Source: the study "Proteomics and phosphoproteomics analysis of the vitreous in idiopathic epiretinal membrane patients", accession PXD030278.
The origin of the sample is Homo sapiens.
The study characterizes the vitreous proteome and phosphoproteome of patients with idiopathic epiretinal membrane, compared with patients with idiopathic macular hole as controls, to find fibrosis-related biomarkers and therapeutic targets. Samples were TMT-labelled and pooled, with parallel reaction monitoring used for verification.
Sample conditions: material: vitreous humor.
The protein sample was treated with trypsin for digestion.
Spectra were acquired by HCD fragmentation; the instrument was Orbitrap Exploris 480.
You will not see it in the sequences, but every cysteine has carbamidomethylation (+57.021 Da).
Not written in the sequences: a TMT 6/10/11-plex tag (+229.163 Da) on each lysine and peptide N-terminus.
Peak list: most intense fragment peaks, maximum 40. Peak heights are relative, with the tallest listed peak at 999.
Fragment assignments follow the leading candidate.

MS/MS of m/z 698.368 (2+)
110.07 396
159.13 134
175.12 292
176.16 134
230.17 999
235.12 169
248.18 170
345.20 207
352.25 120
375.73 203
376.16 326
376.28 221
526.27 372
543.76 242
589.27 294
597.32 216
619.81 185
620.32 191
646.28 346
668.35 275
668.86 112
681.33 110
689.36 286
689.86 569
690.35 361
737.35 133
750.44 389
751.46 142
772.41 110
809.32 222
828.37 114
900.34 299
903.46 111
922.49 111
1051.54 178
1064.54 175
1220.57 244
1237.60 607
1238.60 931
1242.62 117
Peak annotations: 175.12: y1 +R, 750.44: y3 +KW[+31.9898], 922.49: y5 +GD, 1051.54: y6 +E, 526.27: y6++, 345.20: b1 +D, 646.28: b4 +EGD, 376.16: y2-NH3, 689.36: precursor-H2O++, 689.86: precursor-NH3++, 230.17: tag ion
Best hit: DEGDKW[+31.9898]R
Match confidence: 0.90
Molecular formula: C54[13C]8H96N14[15N]2O20
Intensity explained: 38%
Backbone bonds with an ion: 4 of 6
From protein: Glutathione S-transferase class-mu 26 kDa isozyme (P08515)
Residues: 36-42